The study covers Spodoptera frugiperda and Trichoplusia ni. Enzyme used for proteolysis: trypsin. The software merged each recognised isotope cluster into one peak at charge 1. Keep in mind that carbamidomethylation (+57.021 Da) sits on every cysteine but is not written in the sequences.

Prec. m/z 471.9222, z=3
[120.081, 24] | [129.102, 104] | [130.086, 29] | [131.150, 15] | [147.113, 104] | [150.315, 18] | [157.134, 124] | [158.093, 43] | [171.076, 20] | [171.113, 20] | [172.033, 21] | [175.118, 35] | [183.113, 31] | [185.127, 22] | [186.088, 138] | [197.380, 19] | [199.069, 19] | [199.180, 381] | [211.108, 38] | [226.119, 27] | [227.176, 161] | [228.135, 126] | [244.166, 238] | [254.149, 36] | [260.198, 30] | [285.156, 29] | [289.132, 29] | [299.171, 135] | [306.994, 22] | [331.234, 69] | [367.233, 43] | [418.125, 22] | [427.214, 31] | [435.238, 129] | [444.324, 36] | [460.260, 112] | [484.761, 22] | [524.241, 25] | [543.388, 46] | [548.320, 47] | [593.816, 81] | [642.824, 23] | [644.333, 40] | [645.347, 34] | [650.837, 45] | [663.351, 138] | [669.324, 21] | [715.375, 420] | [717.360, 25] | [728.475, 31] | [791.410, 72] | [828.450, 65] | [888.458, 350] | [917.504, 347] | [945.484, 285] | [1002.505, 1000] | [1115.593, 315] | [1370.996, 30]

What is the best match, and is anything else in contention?
#1 INALGGPQDICKK: 0.99

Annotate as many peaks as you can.
147.113 (y1), 435.238 (y3), 548.320 (y4), 663.351 (y5), 791.410 (y6), 888.458 (y7), 945.484 (y8), 1002.505 (y9), 1115.593 (y10), 593.816 (y11 2+), 650.837 (y12 2+), 228.135 (b2), 299.171 (b3), 129.102 (y1-H2O), 130.086 (y1-NH3), 645.347 (y5-H2O), 211.108 (b2-NH3), 157.134 (int(AL-CO)), 158.093 (int(NA-CO)), 171.113 (int(LG)), 185.127 (int(AL)), 186.088 (int(NA)), 226.119 (int(PQ)), 289.132 (int(CK))

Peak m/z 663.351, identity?
The annotation at m/z 663.351 is y5, which stands for the last 5 residues (DICKK), charge 1+.

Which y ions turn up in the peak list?
y1, y3, y4, y5, y6, y7, y8, y9, y10, y11 and y12.

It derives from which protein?
Calcium-transporting ATPase (LOC113498289, A0A7E5W0D9, Trichoplusia ni), residues 33 to 45.